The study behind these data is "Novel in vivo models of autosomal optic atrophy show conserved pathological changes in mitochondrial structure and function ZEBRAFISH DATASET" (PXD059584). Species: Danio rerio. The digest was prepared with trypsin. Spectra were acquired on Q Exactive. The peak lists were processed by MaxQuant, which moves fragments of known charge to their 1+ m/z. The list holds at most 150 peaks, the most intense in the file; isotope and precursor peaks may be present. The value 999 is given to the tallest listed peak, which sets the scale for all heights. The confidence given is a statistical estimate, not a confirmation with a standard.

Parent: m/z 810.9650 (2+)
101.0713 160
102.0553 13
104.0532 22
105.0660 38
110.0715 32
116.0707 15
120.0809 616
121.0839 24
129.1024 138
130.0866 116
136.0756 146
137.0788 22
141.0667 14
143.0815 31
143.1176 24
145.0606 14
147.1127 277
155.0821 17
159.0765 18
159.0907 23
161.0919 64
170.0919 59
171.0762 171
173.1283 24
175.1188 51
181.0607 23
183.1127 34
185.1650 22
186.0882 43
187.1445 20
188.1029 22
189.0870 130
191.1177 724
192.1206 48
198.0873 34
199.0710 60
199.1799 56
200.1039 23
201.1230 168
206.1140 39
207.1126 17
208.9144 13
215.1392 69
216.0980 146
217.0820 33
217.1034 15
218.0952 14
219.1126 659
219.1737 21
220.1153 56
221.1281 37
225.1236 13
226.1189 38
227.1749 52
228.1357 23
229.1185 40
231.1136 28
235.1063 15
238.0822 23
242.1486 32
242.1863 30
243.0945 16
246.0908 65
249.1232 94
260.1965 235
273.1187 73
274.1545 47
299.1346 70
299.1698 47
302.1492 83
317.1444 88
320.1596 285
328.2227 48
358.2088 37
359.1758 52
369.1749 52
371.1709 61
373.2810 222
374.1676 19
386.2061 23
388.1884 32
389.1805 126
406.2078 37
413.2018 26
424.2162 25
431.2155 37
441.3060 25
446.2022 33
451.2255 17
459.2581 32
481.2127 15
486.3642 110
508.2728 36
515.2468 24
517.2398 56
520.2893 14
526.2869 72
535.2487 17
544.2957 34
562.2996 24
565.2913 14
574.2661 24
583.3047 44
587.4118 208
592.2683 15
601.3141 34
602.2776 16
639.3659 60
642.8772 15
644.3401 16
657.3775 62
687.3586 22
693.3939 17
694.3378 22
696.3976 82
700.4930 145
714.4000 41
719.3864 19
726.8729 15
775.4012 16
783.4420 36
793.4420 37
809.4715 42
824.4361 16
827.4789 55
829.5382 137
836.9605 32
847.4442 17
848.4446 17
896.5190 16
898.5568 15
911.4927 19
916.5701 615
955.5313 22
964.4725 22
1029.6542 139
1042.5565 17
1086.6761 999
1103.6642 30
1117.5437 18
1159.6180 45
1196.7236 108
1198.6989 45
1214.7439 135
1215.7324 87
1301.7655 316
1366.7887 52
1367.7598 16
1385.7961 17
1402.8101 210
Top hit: AFTSQGLSELTLLLK, 0.99
Mods: none
Molecular formula: C74H125N17O23
Monoisotopic mass: 1619.9134 Da
Backbone bonds with an ion: 13 of 14
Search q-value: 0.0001
Organism: Danio rerio
Peak assignments:
1086.6761: y10+
191.1177: a2+
219.1126: b2+
120.0809: imm. F
916.5701: y8+
1301.7655: y12+
320.1596: b3+
147.1127: y1+
260.1965: y2+
373.2810: y3+
1402.8101: y13+
587.4118: y5+
171.0762: int(TS-H2O)
201.1230: int(LS)
101.0713: imm. Q
216.0980: int(SQ)
700.4930: y6+
1029.6542: y9+
129.1024: y1-H2O+
829.5382: y7+
1214.7439: y11+
189.0870: int(TS)
389.1805: b4-H2O+
130.0866: y1-NH3+
486.3642: y4+
1196.7236: y11-H2O+
249.1232: int(FT)
317.1444: int(TSQ)
302.1492: b3-H2O+
273.1187: int(SQG)
299.1346: int(TSQ-H2O)
215.1392: int(LT)
161.0919: int(TS-CO)
199.0710: int(SE-H2O)
199.1799: int(LL-CO)
517.2398: b5-H2O+
220.1153: b2+ M+1
227.1749: int(LL)
328.2227: int(LTL)
192.1206: a2+ M+1
299.1698: int(QGL)
186.0882: int(QG)
431.2155: int(SELT)
221.1281: int(FT-CO)
198.0873: int(SQ-H2O)
183.1127: int(LS-H2O)
217.0820: int(SE)
242.1863: y2-H2O+
231.1136: int(FT-H2O)
441.3060: int(LTLL)
173.1283: int(LS-CO)
574.2661: b6-H2O+
121.0839: imm. F M+1
386.2061: int(SQGL)
188.1029: int(SQ-CO)
187.1445: int(LT-CO)
374.1676: int(TSQG)
1117.5437: b11-H2O+
535.2487: b5+
1385.7961: y13-NH3+
693.3939: y13-NH3++
592.2683: b6+
898.5568: y8-H2O+
642.8772: y12-NH3++
217.1034: int(SQ) M+1
102.0553: imm. E